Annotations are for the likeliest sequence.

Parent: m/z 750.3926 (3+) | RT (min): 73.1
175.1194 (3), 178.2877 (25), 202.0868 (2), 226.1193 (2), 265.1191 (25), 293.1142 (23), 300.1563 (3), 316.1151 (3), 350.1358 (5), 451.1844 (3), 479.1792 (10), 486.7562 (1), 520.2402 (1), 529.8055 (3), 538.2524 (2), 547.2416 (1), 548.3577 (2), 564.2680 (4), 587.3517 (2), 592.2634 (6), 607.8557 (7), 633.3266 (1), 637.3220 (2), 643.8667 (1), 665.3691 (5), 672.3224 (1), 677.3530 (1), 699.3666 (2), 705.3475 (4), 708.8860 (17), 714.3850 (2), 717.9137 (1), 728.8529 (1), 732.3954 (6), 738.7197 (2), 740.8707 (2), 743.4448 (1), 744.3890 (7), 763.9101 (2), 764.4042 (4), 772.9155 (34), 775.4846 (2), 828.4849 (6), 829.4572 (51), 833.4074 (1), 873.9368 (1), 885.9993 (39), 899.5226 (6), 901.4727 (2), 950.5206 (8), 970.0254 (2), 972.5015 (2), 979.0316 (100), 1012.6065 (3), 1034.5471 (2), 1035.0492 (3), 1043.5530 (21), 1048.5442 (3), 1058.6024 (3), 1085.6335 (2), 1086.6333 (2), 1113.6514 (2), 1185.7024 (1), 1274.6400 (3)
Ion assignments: nothing assigned
Proposed peptide: unknown
Measured neutral mass: 2248.156 Da

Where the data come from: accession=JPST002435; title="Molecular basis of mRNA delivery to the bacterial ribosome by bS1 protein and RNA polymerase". The analysed material came from Escherichia coli. The study examines how the 30S ribosomal subunit is recruited to mRNAs by ribosomal protein bS1 and RNA polymerase, combining cryo-EM, single-molecule fluorescence and whole-cell cross-linking mass spectrometry. These runs are peptide size-exclusion fractions of one cross-linked E. coli sample enriched by RNA polymerase (RpoB) pull-down, each injected once or twice. Recorded for this sample: fraction: peptide SEC fraction 9. Protein digestion was performed with trypsin. The measurements used Orbitrap Fusion Lumos as the mass spectrometer and HCD for fragmentation.